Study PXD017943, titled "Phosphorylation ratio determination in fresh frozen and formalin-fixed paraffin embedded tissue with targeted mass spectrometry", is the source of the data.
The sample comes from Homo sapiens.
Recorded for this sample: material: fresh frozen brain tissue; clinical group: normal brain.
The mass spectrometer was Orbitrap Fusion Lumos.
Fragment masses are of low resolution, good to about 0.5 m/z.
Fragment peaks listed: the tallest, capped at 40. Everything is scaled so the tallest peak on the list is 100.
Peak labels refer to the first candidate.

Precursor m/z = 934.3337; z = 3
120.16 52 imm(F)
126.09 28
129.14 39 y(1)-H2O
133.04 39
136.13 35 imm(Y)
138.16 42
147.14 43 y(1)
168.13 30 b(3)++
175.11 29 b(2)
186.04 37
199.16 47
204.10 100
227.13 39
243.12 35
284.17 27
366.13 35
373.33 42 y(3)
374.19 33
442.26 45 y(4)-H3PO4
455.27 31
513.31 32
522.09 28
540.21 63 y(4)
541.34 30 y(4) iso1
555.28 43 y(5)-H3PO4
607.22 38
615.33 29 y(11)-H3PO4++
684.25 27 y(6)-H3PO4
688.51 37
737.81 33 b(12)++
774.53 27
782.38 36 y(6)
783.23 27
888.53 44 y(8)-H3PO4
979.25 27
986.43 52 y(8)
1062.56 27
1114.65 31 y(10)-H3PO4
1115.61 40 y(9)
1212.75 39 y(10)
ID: SSC[Carbamidomethyl]SEYS[Phospho]PS[Phospho]IESDPEGFEIS[Phospho]PEK
Assignment confidence: tentative
Lower-ranked matches: SSC[Carbamidomethyl]SEYS[Phospho]PSIES[Phospho]DPEGFEIS[Phospho]PEK [doubtful]; SSC[Carbamidomethyl]S[Phospho]EYSPS[Phospho]IESDPEGFEIS[Phospho]PEK [doubtful]
The doubt is over which residue is modified.
Protein: Protein piccolo (PCLO, Q9Y6V0)
Species: Homo sapiens
Precursor neutral mass: 2799.979 Da